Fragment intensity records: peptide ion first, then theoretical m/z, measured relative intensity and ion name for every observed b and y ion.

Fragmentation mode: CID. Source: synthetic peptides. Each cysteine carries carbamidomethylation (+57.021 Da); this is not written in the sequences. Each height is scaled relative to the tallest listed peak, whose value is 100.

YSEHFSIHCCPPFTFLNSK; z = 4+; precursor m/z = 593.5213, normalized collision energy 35
ion at 231.140, 2 y4++
ion at 234.145, 4 y2
ion at 251.103, 4 b2
ion at 259.106, 1 b4++
ion at 332.640, 1 b5++
ion at 334.487, 1 b8+++
ion at 348.188, 11 y3
ion at 355.198, 22 y6++
ion at 380.145, 2 b3
ion at 432.698, 4 b7++
ion at 441.174, 9 b10+++
ion at 461.272, 56 y4
ion at 473.525, 17 b11+++
ion at 501.227, 20 b8++
ion at 503.232, 2 y12+++
ion at 505.876, 39 b12+++
ion at 517.204, 19 b4
ion at 525.785, 7 y9++
ion at 540.927, 3 y13+++
ion at 588.582, 3 b14+++
ion at 608.340, 48 y5
ion at 618.960, 10 y15+++
ion at 637.604, 2 b15+++
ion at 661.258, 88 b10++
ion at 664.273, 11 b5
ion at 664.647, 11 y16+++
ion at 675.299, 9 b16+++
ion at 685.815, 2 y11++
ion at 707.661, 17 y17+++
ion at 709.388, 100 y6
ion at 709.784, 100 b11++
ion at 736.672, 7 y18+++
ion at 742.324, 5 b18+++
ion at 751.305, 5 b6
ion at 754.345, 1 y12++
ion at 758.311, 44 b12++
ion at 810.887, 1 y13++
ion at 831.845, 79 b13++
ion at 854.403, 1 y14++
ion at 856.456, 5 y7
ion at 864.389, 7 b7
ion at 882.369, 25 b14++
ion at 953.509, 2 y8
ion at 955.903, 4 b15++
ion at 1001.448, 3 b8
ion at 1012.445, 1 b16++
ion at 1050.562, 1 y9
ion at 1060.988, 1 y17++
ion at 1069.467, 1 b17++
ion at 1104.504, 1 y18++
ion at 1161.478, 1 b9
ion at 1321.509, 1 b10
ion at 1418.562, 1 b11

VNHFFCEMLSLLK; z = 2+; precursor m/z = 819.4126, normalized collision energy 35
ion at 260.197, 4 y2
ion at 351.178, 19 b3
ion at 373.281, 4 y3
ion at 403.176, 1 b6++
ion at 417.244, 1 y7++
ion at 460.313, 15 y4
ion at 467.697, 1 b7++
ion at 498.246, 17 b4
ion at 533.218, 1 b8++
ion at 570.793, 1 y9++
ion at 573.397, 8 y5
ion at 589.760, 1 b9++
ion at 644.327, 1 y10++
ion at 645.314, 11 b5
ion at 689.818, 2 b11++
ion at 704.438, 19 y6
ion at 712.857, 92 y11++
ion at 746.360, 1 b12++
ion at 769.878, 27 y12++
ion at 805.345, 5 b6
ion at 833.480, 7 y7
ion at 934.388, 7 b7
ion at 993.511, 37 y8
ion at 1065.428, 8 b8
ion at 1140.579, 100 y9
ion at 1178.512, 14 b9
ion at 1265.544, 5 b10
ion at 1287.648, 67 y10
ion at 1378.628, 4 b11
ion at 1424.707, 7 y11
ion at 1491.712, 6 b12
ion at 1538.749, 1 y12

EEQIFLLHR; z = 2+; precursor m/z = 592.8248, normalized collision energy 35
ion at 175.119, 5 y1
ion at 259.092, 3 b2
ion at 269.677, 1 y4++
ion at 312.178, 31 y2
ion at 343.211, 1 y5++
ion at 387.151, 17 b3
ion at 399.753, 2 y6++
ion at 425.262, 45 y3
ion at 463.782, 18 y7++
ion at 500.235, 9 b4
ion at 505.769, 1 b8++
ion at 528.303, 10 y8++
ion at 538.346, 43 y4
ion at 647.304, 7 b5
ion at 685.414, 100 y5
ion at 760.388, 10 b6
ion at 798.498, 33 y6
ion at 873.472, 9 b7
ion at 926.557, 14 y7
ion at 1010.531, 13 b8
ion at 1055.600, 1 y8

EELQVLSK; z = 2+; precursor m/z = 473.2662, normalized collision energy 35
ion at 147.113, 5 y1
ion at 234.145, 59 y2
ion at 259.092, 4 b2
ion at 287.682, 1 y5++
ion at 344.224, 16 y6++
ion at 347.229, 67 y3
ion at 372.177, 2 b3
ion at 408.745, 1 y7++
ion at 446.297, 100 y4
ion at 500.235, 1 b4
ion at 574.356, 26 y5
ion at 599.304, 1 b5
ion at 687.440, 15 y6
ion at 712.388, 4 b6
ion at 799.420, 1 b7
ion at 816.483, 1 y7